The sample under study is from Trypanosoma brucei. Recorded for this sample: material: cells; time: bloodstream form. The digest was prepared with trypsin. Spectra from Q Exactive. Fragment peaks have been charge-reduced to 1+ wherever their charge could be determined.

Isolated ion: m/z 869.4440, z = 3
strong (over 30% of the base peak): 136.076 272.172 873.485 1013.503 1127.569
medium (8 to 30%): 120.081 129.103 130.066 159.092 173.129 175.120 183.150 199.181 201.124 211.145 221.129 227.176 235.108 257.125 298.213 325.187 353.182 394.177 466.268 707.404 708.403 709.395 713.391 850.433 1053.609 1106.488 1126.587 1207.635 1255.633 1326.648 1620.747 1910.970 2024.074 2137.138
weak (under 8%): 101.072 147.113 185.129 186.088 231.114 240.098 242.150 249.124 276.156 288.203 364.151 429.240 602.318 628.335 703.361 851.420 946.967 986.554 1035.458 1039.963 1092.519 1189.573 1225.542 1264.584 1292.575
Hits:
1) AGM[+15.9949]YDRPVEAWTNLLPLYIDPR (prob. 90%)
Theoretical neutral mass: 2605.2999 Da | Mass error: +3.9 ppm | Cleavages seen: 7 of 21 | Source protein: Argonaute-like protein (Tb10.406.0020, Q389P5) | Position in protein: 93-114 | Order taken from the database: A1-E9, T12-L14, P16-D20
Assigned peaks:
- 101.072: a2
- 136.076: Imm-Y
- 159.092: Imm-W
- 175.120: y1
- 272.172: y2
- 602.318: internal PLYID
- 873.485: y7
- 1035.458: b9
- 1106.488: b10
- 1264.584: a11
- 1292.575: b11
- 1620.747: b14